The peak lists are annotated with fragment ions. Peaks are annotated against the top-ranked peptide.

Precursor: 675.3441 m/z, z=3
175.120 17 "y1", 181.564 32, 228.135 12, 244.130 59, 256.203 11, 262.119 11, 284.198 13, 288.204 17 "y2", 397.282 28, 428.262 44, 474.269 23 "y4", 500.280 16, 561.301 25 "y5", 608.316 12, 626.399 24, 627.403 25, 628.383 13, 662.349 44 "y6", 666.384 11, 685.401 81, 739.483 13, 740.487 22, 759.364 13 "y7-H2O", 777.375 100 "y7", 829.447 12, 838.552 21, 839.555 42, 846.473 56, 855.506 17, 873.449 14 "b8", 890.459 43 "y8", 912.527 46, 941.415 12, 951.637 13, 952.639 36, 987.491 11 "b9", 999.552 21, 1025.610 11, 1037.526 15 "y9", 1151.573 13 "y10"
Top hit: GDGK(+42.01)LFNVNFLDTSGEIR (confident, 98%)
Modifications: acetylation on K4 | Elemental formula: C89H138N24O30 | Monoisotopic mass: 2023.0011 Da | Precursor error: +4.6 ppm | Intensity explained: 32% | Bond coverage: 9 of 17 | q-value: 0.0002 | Order not fixed by the main ion series: G1-V8, G15-E16

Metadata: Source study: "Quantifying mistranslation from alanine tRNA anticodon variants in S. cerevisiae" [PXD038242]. The biological material was derived from Saccharomyces cerevisiae. Conditions of this sample: material: cells; medium: medium lacking leucine and uracil. Protein digestion was performed with trypsin. Instrument = Orbitrap Eclipse; fragmentation = HCD.